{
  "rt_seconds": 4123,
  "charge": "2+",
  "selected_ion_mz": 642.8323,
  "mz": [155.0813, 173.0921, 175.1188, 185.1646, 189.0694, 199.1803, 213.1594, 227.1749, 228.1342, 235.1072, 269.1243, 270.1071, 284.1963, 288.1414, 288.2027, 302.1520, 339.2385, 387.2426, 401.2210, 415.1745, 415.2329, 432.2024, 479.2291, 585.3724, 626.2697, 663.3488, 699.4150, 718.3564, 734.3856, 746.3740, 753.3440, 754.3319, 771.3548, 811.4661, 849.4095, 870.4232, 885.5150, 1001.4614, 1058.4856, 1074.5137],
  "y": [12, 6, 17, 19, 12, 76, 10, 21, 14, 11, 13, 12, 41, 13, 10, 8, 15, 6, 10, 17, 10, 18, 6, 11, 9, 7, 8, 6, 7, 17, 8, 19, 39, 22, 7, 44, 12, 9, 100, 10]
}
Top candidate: LIGMVQPNPC[+57.0215]R, 0.99
Precursor mass error: +1.7 ppm | Explained intensity: 66% | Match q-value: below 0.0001 | Order not shown by the fragments: Q6-N8, P9-C10
Identified fragments: {"175.1188": "y1", "432.2024": "y3", "771.3548": "y6", "870.4232": "y7", "1001.4614": "y8", "1058.4856": "y9", "227.1749": "b2", "284.1963": "b3", "415.2329": "b4", "415.1745": "y3-NH3", "626.2697": "y5-NH3", "754.3319": "y6-NH3", "199.1803": "a2", "387.2426": "a4", "189.0694": "int(GM)", "228.1342": "int(VQ)", "302.1520": "int(IGM)", "401.2210": "int(IGMV)"}

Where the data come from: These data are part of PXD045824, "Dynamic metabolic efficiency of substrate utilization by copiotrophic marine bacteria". Species in the dataset: Alteromonas macleodii and Ruegeria pomeroyi DSS-3. Sample details: strain: DSS-3; material: cells; medium: acetate. Enzyme: trypsin. Note that the instrument was Orbitrap Fusion.